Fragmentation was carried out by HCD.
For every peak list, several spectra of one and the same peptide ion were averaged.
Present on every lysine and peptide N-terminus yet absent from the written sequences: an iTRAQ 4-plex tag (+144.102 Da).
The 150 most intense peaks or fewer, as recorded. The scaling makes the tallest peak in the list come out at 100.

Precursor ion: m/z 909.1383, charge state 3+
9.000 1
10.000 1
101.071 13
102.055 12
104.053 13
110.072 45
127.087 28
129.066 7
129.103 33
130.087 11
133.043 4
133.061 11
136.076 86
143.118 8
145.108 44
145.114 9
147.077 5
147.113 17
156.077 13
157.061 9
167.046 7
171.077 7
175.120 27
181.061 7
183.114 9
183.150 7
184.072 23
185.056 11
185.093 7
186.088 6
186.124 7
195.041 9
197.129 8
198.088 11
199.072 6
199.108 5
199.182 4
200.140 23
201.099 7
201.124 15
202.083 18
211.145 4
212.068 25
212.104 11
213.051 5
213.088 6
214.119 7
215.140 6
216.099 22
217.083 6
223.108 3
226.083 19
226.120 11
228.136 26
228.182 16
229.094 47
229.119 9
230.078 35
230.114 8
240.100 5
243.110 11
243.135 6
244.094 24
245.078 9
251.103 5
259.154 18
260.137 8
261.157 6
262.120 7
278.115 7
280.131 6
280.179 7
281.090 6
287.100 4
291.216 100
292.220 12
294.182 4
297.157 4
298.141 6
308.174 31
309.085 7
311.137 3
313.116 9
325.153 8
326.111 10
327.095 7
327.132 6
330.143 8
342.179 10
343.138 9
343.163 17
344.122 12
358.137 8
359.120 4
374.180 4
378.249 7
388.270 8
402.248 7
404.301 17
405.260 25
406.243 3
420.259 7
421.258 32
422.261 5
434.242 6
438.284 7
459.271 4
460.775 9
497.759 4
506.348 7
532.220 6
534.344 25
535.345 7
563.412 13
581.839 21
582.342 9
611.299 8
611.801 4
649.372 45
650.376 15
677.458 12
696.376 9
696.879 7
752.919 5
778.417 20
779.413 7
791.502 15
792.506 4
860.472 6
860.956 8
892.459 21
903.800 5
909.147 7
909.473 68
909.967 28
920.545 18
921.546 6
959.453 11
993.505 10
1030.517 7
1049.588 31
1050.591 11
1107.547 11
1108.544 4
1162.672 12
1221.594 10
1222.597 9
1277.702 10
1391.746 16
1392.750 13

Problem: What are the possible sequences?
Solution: YLLDENTNNINDIEENNKK (99%)

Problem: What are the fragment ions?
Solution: 291.216 is y1; 563.412 is y2; 677.458 is y3; 791.502 is y4; 920.545 is y5; 460.775 is y5(2+); 1049.588 is y6; 1162.672 is y7; 581.839 is y7(2+); 1277.702 is y8; 1391.746 is y9; 696.376 is y9(2+); 752.919 is y10(2+); 308.174 is b1; 421.258 is b2; 534.344 is b3; 649.372 is b4; 778.417 is b5; 892.459 is b6; 993.505 is b7; 1107.547 is b8; 1221.594 is b9; 1030.517 is y15-NH3(2+); 280.179 is a1; 506.348 is a3; 909.147 is prec(3+); 330.143 is NTN internal; 342.179 is NNI internal; 343.163 is IND internal; 358.137 is ENN internal; 359.120 is DEN internal; 102.055 is E immonium; 136.076 is Y immonium; 145.108 is cleaved tag; 292.220 is y1 13C; 422.261 is b2 13C; 535.345 is b3 13C; 582.342 is y7(2+) 13C; 650.376 is b4 13C; 696.879 is y9(2+) 13C; 779.413 is b5 13C; 792.506 is y4 13C; 921.546 is y5 13C; 1050.591 is y6 13C; 1108.544 is b8 13C; 1222.597 is b9 13C; 1392.750 is y9 13C

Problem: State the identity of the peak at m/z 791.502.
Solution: Assignment for m/z 791.502: y4, i.e. the last 4 residues (NNKK), charge 1+.

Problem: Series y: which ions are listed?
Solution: y1, y2, y3, y4, y5, y6, y7, y8, y9 and y10.